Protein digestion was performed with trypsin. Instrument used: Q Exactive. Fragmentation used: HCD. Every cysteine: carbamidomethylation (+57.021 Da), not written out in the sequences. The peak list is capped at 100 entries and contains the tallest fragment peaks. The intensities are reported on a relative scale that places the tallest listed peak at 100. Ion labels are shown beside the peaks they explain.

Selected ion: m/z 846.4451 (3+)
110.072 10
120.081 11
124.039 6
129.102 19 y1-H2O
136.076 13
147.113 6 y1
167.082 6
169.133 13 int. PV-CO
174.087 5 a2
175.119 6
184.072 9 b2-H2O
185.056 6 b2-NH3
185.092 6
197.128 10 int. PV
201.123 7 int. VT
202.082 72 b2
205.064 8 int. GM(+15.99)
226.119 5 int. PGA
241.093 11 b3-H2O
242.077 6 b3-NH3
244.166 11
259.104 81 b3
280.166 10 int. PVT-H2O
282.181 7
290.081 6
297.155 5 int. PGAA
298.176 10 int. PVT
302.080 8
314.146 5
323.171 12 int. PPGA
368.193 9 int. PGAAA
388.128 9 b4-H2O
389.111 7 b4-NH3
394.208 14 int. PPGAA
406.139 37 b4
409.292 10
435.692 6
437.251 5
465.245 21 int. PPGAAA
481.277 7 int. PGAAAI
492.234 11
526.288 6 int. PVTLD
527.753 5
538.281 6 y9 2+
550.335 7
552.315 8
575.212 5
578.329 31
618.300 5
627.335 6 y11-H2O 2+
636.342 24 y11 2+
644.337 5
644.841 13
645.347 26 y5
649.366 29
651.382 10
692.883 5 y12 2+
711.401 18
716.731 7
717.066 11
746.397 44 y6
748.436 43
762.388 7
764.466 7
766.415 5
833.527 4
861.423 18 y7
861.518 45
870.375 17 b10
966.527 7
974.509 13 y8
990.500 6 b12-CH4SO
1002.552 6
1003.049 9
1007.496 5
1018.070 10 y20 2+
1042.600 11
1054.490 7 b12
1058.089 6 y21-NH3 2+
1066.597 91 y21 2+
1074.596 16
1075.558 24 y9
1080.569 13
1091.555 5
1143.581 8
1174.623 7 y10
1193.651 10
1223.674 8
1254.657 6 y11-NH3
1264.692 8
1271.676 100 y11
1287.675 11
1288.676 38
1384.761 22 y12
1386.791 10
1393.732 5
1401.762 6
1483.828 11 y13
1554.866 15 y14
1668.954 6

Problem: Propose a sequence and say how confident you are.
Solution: NSGM(+15.99)PPGAAAIAVLPVTLDTPMNRK 99%

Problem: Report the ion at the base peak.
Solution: The peak at m/z 1271.676 is y11: the last 11 residues (PVTLDTPMNRK), charge 1+.

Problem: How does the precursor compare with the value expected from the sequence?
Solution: m/z calculated: 846.4453. Resulting error: -0.3 ppm.

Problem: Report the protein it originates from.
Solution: Dihydropteridine reductase (QDPR, P09417), residues 168 to 192.

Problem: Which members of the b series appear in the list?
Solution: b2, b3, b4, b10 and b12.